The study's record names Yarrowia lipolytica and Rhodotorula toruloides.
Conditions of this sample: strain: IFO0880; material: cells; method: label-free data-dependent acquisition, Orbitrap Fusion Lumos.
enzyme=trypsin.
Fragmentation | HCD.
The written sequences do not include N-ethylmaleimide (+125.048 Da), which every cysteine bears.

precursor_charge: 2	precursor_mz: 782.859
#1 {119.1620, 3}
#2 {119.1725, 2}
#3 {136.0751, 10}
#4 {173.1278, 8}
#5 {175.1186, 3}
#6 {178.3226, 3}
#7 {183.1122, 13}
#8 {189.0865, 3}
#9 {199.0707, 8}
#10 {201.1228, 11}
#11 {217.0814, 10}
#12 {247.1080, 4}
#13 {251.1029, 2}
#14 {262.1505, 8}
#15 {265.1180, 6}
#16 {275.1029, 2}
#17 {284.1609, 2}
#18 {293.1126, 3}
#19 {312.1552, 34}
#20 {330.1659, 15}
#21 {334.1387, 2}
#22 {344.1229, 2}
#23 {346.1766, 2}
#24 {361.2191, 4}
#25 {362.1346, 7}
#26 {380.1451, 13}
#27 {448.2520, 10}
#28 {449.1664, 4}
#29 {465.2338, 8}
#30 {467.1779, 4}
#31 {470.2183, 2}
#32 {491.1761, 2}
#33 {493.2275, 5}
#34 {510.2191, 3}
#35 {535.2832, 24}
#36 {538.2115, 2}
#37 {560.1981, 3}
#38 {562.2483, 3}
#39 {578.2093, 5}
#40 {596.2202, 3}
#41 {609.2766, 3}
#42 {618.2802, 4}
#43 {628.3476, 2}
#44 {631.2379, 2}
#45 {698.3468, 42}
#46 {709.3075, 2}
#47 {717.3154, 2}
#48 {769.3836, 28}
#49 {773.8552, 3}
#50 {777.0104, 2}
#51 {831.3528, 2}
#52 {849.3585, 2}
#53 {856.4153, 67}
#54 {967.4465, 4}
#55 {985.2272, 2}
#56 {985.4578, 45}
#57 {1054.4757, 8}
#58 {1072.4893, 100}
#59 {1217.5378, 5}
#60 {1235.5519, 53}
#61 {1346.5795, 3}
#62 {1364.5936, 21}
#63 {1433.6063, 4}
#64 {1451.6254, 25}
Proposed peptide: ISEYSESAYSSVSR, 99%
Modified residues: none; Elemental formula: C66H101N17O27; Backbone bonds with an ion: 13 of 13; Precursor neutral mass: 1563.703 Da
Annotation: {"imm. Y": 136.0751, "a2": 173.1278, "y1": 175.1186, "b2-H2O": 183.1122, "SE-CO internal": 189.0865, "SE-H2O internal": 199.0707, "b2": 201.1228, "SE internal": 217.0814, "YS internal": 251.1029, "y2": 262.1505, "EY-CO internal": 265.1180, "EY-H2O internal": 275.1029, "EY internal": 293.1126, "b3-H2O": 312.1552, "b3": 330.1659, "y3": 361.2191, "SEY-H2O internal": 362.1346, "SEY internal": 380.1451, "y4": 448.2520, "a4": 465.2338, "SEYS internal": 467.1779, "b4": 493.2275, "y5": 535.2832, "b5-H2O": 562.2483, "y11-H2O²⁺": 609.2766, "y11²⁺": 618.2802, "y6": 698.3468, "b6": 709.3075, "y13-H2O²⁺": 717.3154, "y7": 769.3836, "precursor-H2O²⁺": 773.8552, "b8-H2O": 849.3585, "y8": 856.4153, "y9-H2O": 967.4465, "y9": 985.4578, "y10-H2O": 1054.4757, "y10": 1072.4893, "y11-H2O": 1217.5378, "y11": 1235.5519, "y12-H2O": 1346.5795, "y12": 1364.5936, "y13-H2O": 1433.6063, "y13": 1451.6254}